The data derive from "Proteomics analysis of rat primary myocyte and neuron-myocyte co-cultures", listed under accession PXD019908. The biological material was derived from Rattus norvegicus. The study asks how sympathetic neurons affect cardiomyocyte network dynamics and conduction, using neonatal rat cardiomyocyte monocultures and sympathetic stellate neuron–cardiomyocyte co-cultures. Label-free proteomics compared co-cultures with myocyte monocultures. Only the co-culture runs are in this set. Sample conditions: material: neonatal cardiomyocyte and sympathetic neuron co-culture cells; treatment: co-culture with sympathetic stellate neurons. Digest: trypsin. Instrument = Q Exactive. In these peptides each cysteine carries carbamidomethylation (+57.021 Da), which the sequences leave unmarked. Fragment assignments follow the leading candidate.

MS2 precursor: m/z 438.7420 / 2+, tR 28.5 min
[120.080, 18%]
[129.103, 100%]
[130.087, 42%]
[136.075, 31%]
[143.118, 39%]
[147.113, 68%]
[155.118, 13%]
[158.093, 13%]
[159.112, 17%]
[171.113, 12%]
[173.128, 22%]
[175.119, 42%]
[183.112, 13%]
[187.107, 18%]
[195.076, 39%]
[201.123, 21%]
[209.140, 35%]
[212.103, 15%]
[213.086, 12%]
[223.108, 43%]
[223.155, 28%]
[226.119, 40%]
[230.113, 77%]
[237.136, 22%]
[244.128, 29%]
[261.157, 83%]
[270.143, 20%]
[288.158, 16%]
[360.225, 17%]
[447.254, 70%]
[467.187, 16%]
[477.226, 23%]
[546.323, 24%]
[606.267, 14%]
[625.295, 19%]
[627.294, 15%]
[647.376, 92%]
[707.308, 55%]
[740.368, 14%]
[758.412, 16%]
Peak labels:
129.103 y1-H2O
130.087 y1-NH3
147.113 y1
159.112 int. VS-CO
173.128 int. TV-CO
183.112 int. TV-H2O
187.107 int. VS
201.123 int. TV
212.103 b2-H2O
213.086 b2-NH3
230.113 b2
244.128 y2-NH3
261.157 y2
288.158 int. TVS
360.225 y3
447.254 y4
546.323 y5
647.376 y6
758.412 y7-NH3
Likeliest peptide: TQTVSVNK
How sure: firm
Mods: none | Monoisotopic mass: 875.4712 Da | Precursor mass error: -2.0 ppm | Explained intensity: 58% | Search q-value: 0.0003 | Organism: Rattus norvegicus | Measured neutral mass: 875.469 Da | Stretches of unproven order: T1-Q2